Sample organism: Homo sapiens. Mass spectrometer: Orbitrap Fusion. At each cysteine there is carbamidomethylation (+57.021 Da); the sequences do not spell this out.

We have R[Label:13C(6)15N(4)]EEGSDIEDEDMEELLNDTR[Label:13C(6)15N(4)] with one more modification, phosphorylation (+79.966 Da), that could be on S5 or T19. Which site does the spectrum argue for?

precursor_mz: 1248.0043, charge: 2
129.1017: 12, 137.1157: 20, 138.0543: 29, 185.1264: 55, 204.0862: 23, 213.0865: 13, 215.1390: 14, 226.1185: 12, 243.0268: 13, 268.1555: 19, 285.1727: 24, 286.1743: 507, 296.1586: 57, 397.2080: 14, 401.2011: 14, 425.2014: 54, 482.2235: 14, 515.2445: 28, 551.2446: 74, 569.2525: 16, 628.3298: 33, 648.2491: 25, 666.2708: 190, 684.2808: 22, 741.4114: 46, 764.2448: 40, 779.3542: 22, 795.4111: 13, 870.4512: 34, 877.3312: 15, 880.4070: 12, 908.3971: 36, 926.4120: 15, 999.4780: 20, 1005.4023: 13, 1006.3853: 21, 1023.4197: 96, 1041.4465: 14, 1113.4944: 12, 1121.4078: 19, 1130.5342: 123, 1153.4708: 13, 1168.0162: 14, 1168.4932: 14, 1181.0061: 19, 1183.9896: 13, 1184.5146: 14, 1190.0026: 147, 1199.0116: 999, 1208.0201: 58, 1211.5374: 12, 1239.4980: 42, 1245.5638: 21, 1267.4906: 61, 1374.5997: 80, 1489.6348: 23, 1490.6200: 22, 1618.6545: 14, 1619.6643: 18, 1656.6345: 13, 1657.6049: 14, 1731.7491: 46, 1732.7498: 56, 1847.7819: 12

Site: S5. Peptide: R[Label:13C(6)15N(4)]EEGS[Phospho]DIEDEDMEELLNDTR[Label:13C(6)15N(4)]. The fragment evidence, y2 at 286.1743, y9 at 1130.5342 and y11 at 1374.5997, agrees with S5 but not with T19.

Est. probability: 0.99
Ions assigned: 185.1264 = y1, 286.1743 = y2, 401.2011 = y3, 515.2445 = y4, 628.3298 = y5, 741.4114 = y6, 870.4512 = y7, 1130.5342 = y9, 1245.5638 = y10, 1374.5997 = y11, 1489.6348 = y12, 1618.6545 = y13, 1731.7491 = y14, 296.1586 = b2, 425.2014 = b3, 482.2235 = b4, 764.2448 = b6, 877.3312 = b7, 1006.3853 = b8, 1121.4078 = b9, 1113.4944 = y9-NH3, 551.2446 = b5-H3PO4, 666.2708 = b6-H3PO4, 779.3542 = b7-H3PO4, 908.3971 = b8-H3PO4, 1023.4197 = b9-H3PO4, 1267.4906 = b11-H3PO4, 1656.6345 = b14-H3PO4, 397.2080 = a3, 1199.0116 = precursor-H3PO4++, 1239.4980 = precursor-NH3++, 1490.6200 = y12 13C, 1619.6643 = y13 13C, 1732.7498 = y14 13C